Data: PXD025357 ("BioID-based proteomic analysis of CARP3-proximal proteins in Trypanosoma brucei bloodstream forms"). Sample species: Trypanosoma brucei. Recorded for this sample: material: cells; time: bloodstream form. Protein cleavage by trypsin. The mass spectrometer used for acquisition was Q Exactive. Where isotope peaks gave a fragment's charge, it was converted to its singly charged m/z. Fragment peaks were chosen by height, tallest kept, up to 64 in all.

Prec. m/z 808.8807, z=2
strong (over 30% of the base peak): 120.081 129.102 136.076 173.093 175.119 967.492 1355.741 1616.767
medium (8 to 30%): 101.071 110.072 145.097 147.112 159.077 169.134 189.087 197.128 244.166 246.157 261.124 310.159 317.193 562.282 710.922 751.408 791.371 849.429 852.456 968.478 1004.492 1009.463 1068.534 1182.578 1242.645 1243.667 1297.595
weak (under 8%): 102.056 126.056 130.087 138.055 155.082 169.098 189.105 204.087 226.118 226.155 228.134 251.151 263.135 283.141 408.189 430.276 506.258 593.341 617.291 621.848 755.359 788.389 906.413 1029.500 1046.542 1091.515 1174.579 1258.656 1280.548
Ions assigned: 175.119 -> y1 +R | 246.157 -> y2 +A | 317.193 -> y3 +A | 430.276 -> y4 +I | 593.341 -> y5 +Y | 751.408 -> y7 +SA | 852.456 -> y8 +T | 967.492 -> y9 +D | 1068.534 -> y10 +T | 1182.578 -> y11 +N | 1297.595 -> y12 +D | 173.093 -> b2 +TA | 155.082 -> b2-18 | 145.097 -> a2 | 1616.767 -> parent | 120.081 -> F immonium | 136.076 -> Y immonium
Matches:
  TAFDNTDTSAYIAAR (99%)
Modifications: none
Molecular formula: C69H105N19O26
Monoisotopic mass: 1615.7478 Da
Mass error: -0.6 ppm
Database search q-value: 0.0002
Taxon: Trypanosoma brucei
Observed mass: 1615.747 Da